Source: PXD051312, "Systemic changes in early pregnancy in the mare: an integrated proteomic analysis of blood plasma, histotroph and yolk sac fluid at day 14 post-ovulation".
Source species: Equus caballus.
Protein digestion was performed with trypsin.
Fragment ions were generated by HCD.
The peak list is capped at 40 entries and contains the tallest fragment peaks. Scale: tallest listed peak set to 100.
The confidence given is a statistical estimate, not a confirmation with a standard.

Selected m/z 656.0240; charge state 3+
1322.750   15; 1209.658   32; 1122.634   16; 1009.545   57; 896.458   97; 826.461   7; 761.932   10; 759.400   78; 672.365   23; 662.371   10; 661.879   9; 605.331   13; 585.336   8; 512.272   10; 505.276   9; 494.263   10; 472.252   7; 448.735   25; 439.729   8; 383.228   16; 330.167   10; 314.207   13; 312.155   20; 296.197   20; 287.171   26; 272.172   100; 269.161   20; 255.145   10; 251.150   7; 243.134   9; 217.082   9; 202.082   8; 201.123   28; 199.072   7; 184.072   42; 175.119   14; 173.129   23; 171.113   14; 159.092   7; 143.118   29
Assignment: GSGLESILSIIHSSLAEPR [confident]
Theoretical neutral mass: 1965.0531 Da; Error: -1.5 ppm; Bond coverage: 14 of 18; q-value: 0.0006; From protein: Fatty acid synthase (FASN, F7DDN1); Organism: Equus caballus; Cleavage: one end was not made by the enzyme; Order taken from the database: G1-G3, S6-I7, A16-E17
Labelled peaks: 175.119 is y(1) | 272.172 is y(2) | 472.252 is y(4) | 585.336 is y(5) | 672.365 is y(6) | 759.400 is y(7) | 896.458 is y(8) | 448.735 is y(8)^2+ | 1009.545 is y(9) | 505.276 is y(9)^2+ | 1122.634 is y(10) | 1209.658 is y(11) | 605.331 is y(11)^2+ | 1322.750 is y(12) | 661.879 is y(12)^2+ | 761.932 is y(14)^2+ | 826.461 is y(15)^2+ | 202.082 is b(3) | 255.145 is y(2)-NH3 | 439.729 is y(8)-H2O^2+ | 184.072 is b(3)-H2O | 143.118 is int. GL-CO | 171.113 is int. GL | 173.129 is int. SI-CO | 199.072 is int. ES-H2O | 201.123 is int. SI | 217.082 is int. ES | 243.134 is int. LE | 251.150 is int. IH | 296.197 is int. SIL-H2O | 312.155 is int. LES-H2O | 314.207 is int. SIL | 330.167 is int. LES